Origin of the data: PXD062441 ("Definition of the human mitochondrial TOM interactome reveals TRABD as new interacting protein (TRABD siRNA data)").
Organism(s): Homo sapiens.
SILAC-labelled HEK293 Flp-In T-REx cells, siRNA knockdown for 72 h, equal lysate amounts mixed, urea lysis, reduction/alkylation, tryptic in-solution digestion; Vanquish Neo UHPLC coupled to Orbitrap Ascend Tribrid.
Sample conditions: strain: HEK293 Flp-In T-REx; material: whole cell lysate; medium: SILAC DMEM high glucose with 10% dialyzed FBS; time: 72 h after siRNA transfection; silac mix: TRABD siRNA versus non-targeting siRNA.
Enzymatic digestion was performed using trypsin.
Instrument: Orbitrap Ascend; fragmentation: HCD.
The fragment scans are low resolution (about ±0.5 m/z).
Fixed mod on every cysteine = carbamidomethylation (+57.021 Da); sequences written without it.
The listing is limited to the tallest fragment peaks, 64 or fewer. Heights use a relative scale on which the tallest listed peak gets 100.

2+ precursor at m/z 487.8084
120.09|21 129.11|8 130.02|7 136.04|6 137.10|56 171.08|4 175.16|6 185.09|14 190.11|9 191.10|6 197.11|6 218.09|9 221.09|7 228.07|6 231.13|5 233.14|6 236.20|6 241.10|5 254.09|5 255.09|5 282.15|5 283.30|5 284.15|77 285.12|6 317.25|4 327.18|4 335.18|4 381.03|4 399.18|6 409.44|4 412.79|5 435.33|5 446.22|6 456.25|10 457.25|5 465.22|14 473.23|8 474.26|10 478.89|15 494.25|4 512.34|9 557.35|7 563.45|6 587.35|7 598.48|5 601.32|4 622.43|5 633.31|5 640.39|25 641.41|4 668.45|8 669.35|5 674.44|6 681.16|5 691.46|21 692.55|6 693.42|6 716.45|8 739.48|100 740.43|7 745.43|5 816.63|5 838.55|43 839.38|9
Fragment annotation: 185.09 (y1), 218.09 (b2-H2O), 236.20 (b2), 284.15 (y2), 317.25 (b3-H2O), 399.18 (y3), 435.33 (a4), 446.22 (b4-NH3), 478.89 (p-H2O²⁺), 494.25 (y4-H2O), 512.34 (y4), 622.43 (y5-H2O), 640.39 (y5), 641.41 (y5 M+1), 674.44 (b6-NH3), 691.46 (b6), 692.55 (b6 M+1), 739.48 (y6), 740.43 (y6 M+1), 838.55 (y7), 839.38 (y7 M+1)
First choice: K[+8.0142]VVQLDVR[+10.0083] - secure
Mods: a heavy SILAC label on K1 and a heavy SILAC label on R8
Error: -1.7 ppm
Bond coverage: 7 of 7
Source protein: Apoptosis-inducing factor 1, mitochondrial (AIFM1, O95831)
Location: 232-239
Residues the ladder does not order: none